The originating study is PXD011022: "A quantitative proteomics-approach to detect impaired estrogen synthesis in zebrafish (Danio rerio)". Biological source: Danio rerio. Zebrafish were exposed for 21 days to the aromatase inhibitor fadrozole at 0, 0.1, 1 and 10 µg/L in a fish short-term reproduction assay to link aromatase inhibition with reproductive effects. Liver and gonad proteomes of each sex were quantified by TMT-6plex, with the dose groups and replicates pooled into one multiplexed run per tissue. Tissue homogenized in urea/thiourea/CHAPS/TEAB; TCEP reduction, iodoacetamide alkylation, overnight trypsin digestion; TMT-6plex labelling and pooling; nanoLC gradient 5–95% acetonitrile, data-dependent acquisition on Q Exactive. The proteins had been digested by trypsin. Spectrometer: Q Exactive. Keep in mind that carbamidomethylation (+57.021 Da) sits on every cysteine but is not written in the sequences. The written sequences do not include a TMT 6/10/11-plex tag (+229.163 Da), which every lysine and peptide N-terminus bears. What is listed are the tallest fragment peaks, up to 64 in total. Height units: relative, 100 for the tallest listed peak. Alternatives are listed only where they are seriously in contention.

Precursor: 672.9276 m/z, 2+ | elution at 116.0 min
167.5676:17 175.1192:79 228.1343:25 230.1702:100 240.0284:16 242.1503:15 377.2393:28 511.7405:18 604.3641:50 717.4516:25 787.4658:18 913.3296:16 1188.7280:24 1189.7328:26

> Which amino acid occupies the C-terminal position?
Arginine (R).

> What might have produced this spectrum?
FVQLVQLLR, 99%

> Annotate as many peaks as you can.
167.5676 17 ?
175.1192 79 y(1)
228.1343 25 ?
230.1702 100 intact tag
240.0284 16 ?
242.1503 15 ?
377.2393 28 b(1)
511.7405 18 ?
604.3641 50 b(3)
717.4516 25 b(4)
787.4658 18 ?
913.3296 16 ?
1188.7280 24 ?
1189.7328 26 ?

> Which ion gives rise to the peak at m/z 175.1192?
The ion observed at m/z 175.1192 is y(1). It represents the last residue (R), charge 1+.